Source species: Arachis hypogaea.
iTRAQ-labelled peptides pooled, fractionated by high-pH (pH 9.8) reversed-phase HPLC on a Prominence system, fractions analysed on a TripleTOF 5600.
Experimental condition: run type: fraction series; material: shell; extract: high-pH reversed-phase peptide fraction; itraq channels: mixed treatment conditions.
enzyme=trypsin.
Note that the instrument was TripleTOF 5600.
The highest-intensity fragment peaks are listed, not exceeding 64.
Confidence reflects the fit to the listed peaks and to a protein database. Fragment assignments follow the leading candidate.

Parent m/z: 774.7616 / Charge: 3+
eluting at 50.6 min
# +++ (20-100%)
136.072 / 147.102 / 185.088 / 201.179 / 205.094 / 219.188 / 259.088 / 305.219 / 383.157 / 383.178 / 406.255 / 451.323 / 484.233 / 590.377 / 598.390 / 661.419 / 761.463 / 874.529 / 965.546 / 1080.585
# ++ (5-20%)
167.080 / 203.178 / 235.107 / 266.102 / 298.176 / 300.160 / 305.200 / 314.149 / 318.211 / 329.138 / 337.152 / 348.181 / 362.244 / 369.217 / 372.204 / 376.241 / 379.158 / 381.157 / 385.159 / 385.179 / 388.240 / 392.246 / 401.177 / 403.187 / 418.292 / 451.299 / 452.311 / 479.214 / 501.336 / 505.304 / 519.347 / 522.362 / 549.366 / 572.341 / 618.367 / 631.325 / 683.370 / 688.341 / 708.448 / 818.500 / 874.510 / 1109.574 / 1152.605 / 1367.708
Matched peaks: 298.176 is int PSL; 369.217 is int PSLA; 406.255 is b1; 451.323 is y1; 501.336 is b2-H2O; 519.347 is b2; 590.377 is b3; 598.390 is y2; 661.419 is b4; 761.463 is y3; 874.529 is b6; 965.546 is y5; 1080.585 is y6
Possible identities:
#1 [iTRAQ8plex]-TLAANVPSLADFGYFK[iTRAQ8plex] (0.99)
Modified residues: an iTRAQ 8-plex tag on the N-terminus and an iTRAQ 8-plex tag on K16; Elemental formula: C95[13C]14H168N24[15N]2O29; Precursor mass error: -10.8 ppm; Cleavages seen: 10 of 15; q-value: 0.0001; Measured neutral mass: 2321.263 Da; Order not fixed by the main ion series: N5-V6, P7-A10, F12-G13